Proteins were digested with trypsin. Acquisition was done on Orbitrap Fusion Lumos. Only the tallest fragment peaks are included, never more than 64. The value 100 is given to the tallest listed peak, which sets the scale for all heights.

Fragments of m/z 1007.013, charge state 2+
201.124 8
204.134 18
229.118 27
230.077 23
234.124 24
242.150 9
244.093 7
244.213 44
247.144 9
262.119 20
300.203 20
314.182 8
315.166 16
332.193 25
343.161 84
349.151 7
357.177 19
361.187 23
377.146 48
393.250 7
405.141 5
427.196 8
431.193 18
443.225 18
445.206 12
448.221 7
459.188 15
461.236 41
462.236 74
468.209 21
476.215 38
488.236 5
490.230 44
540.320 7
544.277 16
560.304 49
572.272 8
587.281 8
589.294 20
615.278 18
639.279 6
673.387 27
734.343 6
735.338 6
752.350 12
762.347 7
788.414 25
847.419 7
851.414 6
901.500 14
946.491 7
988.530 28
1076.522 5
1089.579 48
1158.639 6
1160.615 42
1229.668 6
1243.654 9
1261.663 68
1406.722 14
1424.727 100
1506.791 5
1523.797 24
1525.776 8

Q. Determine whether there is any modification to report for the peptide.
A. Modifications to report: none.

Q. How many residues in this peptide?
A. The peptide has 18 residues.

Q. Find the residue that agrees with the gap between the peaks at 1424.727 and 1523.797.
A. Here the gap is 99.070, a match for valine (V) with its residue mass of 99.068.

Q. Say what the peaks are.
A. y2 +GK at 204.13 | y3 +Q at 332.19 | y4 +E at 461.24 | y5 +V at 560.30 | y6 +I at 673.39 | y7 +D at 788.41 | y8 +L at 901.50 | y9 +S at 988.53 | y10 +T at 1089.58 | y11 +A at 1160.62 | y12 +T at 1261.66 | y13 +Y at 1424.73 | y14 +V at 1523.80 | b2 +ID at 229.12 | b3 +N at 343.16 | b4 +F at 490.23 | b5 +V at 589.29 | y3-H2O at 314.18 | y4-H2O at 443.23 | y12-H2O at 1243.65 | y13-H2O at 1406.72 | b5-NH3 at 572.27 | b6-NH3 at 735.34 | a2 at 201.12 | a3 at 315.17 | a4 at 462.24 | internal-DN at 230.08 | internal-NF-CO at 234.12 | internal-FV at 247.14 | internal-NF at 262.12 | internal-VEQ at 357.18 | internal-NFV at 361.19 | internal-DNF at 377.15 | internal-DNFV at 476.22

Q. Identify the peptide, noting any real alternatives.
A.
  IDNFVYTATSLDIVEQGK (0.99)

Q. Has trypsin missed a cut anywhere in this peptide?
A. Count: 0.